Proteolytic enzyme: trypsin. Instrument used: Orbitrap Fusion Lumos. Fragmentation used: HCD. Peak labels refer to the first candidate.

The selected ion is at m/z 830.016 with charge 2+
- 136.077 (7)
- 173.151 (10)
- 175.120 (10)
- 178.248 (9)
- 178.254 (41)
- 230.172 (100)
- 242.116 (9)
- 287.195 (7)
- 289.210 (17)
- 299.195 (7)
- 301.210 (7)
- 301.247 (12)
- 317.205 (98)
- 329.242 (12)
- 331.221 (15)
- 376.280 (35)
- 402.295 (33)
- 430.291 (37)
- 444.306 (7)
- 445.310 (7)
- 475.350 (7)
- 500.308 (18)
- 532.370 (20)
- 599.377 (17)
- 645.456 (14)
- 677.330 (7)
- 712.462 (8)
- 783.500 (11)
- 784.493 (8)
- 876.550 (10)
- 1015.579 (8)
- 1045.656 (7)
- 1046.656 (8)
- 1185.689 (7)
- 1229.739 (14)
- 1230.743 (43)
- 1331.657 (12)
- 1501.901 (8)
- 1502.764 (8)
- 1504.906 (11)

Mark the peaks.
intact tag (230.172), internal-PSG (242.116), a1 (289.210), b1 (317.205), y1 (376.280), a2 (402.295), b2 (430.291), y2 (475.350), y3 (532.370), y4 (645.456), y8 (1045.656), y8 iso1 (1046.656), y10 (1229.739)

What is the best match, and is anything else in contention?
1. (tmt)-SIPSGLTELGVK(tmt): 99%